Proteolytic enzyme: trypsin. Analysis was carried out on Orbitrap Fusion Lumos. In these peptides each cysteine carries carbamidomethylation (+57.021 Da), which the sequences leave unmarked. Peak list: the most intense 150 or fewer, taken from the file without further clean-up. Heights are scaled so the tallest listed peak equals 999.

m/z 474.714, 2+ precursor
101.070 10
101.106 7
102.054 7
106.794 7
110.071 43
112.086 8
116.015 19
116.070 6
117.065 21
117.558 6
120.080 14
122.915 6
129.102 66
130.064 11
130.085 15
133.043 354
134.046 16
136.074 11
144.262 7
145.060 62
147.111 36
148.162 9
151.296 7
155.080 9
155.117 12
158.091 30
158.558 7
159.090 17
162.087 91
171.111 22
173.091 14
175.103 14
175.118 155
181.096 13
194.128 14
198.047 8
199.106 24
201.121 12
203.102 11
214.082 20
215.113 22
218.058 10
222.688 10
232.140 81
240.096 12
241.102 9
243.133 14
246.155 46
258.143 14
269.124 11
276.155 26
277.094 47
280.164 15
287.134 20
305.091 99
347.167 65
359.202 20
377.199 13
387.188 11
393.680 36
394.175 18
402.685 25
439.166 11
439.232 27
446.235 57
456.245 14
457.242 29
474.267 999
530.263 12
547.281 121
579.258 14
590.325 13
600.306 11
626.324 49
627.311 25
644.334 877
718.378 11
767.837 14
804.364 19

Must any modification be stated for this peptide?
No, nothing to report.

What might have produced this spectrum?
SGCPTVGDR (99%)

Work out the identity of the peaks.
644.334 (y6), 133.043 (imm C(cam)), 175.118 (y1), 547.281 (y5), 305.091 (b3), 347.167 (y3), 145.060 (b2), 446.235 (y4), 626.324 (y6-18), 277.094 (a3), 393.680 (y7-18^2), 158.091 (y1-17), 402.685 (y7^2), 627.311 (y6-17), 199.106 (int(PT)), 171.111 (int(PT-28)), 117.065 (a2), 804.364 (y7), 394.175 (y7-17^2), 134.046 (imm C(cam) 13C), 258.143 (int(TVG)), 181.096 (int(PT-18)), 201.121 (int(TV)), 218.058 (int(GC)), 112.086 (imm R-17)